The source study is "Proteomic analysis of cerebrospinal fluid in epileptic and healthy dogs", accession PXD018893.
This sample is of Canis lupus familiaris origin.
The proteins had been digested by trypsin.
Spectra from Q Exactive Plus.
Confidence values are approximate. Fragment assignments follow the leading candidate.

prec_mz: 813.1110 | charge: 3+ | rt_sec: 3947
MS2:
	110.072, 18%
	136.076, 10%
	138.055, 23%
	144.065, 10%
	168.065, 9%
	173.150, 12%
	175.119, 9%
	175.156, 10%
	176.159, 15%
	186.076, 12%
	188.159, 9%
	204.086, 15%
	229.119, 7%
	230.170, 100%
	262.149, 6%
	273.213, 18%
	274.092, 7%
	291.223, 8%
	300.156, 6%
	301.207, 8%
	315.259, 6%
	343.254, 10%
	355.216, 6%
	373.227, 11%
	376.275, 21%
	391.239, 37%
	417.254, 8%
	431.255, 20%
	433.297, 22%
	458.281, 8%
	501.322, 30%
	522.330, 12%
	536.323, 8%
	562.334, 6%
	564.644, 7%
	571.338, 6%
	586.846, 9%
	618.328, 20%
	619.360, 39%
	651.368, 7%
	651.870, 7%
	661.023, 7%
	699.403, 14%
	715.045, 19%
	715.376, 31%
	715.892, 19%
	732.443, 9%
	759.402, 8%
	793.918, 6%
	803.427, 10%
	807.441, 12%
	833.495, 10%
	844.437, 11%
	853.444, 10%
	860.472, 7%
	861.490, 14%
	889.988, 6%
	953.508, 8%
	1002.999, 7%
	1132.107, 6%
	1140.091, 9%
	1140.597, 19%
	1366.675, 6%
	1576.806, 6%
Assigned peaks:
| m/z | ion |
|---|---|
| 376.28 | y(1) +K[TMT6plex] |
| 433.30 | y(2) +G |
| 562.33 | y(3) +E |
| 619.36 | y(4) +G |
| 732.44 | y(5) +L |
| 833.50 | y(6) +T |
| 417.25 | y(6)++ |
| 1366.68 | y(11) |
| 1576.81 | y(13) +PI |
| 861.49 | b(4) |
| 431.26 | b(4)++ |
| 536.32 | b(6)++ +PI |
| 586.85 | b(7)++ +T |
| 651.37 | b(8)++ +E |
| 715.89 | b(9)++ +E |
| 759.40 | b(10)++ +S |
| 853.44 | b(12)++ +ST |
| 1003.00 | b(15)++ +LGE |
| 793.92 | b(11)-H2O++ |
| 844.44 | b(12)-H2O++ |
| 807.44 | p-NH3+++ |
| 300.16 | int(LGE) |
| 230.17 | tag ion |
| 651.87 | b(8)++ isotope |
Assignment: [TMT6plex]-GC[Carbamidomethyl]GK[TMT6plex]PITEESSTLGEGK[TMT6plex]
Conf.: 99%
Modifications: a TMT 6/10/11-plex tag on the N-terminus, carbamidomethylation on C2, a TMT 6/10/11-plex tag on K4 and a TMT 6/10/11-plex tag on K17; Elemental formula: C95[13C]12H180N23[15N]3O35S; Monoisotopic mass: 2436.3139 Da; Error: -1.1 ppm; Bond coverage: 12 of 16; Protein: Neural cell adhesion molecule L1-like protein (A0A8C0NFI1); Protein positions: 1016-1032; Organism: Canis lupus; Observed mass: 2436.311 Da